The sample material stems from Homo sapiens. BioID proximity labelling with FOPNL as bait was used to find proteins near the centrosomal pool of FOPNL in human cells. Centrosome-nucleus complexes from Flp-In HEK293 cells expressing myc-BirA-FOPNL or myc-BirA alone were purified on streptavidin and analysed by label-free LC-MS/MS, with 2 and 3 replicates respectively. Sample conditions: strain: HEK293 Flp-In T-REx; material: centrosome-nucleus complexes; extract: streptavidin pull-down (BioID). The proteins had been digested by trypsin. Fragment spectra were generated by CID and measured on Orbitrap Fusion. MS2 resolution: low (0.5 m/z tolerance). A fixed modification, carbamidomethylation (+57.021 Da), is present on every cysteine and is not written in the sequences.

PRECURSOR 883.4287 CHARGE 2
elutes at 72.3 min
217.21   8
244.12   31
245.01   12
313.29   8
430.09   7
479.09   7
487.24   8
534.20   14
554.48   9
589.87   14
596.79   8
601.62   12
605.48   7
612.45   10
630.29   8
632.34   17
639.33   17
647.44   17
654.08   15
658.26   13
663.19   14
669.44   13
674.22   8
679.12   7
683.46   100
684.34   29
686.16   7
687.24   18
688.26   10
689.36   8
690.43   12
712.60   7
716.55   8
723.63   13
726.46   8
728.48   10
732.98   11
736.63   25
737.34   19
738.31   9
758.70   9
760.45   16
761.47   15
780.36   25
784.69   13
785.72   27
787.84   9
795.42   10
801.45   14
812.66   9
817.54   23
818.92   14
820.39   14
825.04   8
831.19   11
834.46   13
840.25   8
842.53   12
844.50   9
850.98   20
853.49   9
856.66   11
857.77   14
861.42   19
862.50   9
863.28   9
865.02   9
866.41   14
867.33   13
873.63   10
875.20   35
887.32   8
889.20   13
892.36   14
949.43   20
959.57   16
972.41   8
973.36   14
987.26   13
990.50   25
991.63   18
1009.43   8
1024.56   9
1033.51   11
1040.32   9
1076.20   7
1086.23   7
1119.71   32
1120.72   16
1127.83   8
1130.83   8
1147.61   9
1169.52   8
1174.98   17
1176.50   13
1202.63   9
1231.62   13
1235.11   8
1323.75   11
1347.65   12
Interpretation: LMSSDLEETAGSTSIPK
Confidence: firm
Mods: none | Molecular formula: C73H124N18O30S | Calculated monoisotopic mass: 1764.8451 Da | Mass error: -1.3 ppm | Cleavages seen: 9 of 16 | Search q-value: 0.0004 | Taxon: Homo sapiens | Neutral mass: 1764.843 Da | Stretches of unproven order: L1-S4, S12-I15, P16-K17
Fragment assignments: 217.21 [a2], 244.12 [y2], 534.20 [b5], 632.34 [y6], 647.44 [b6], 689.36 [y7], 760.45 [y8], 861.42 [y9], 862.50 [y9 M+1], 887.32 [b8-H2O], 990.50 [y10], 991.63 [y10 M+1], 1119.71 [y11], 1120.72 [y11 M+1], 1347.65 [y13]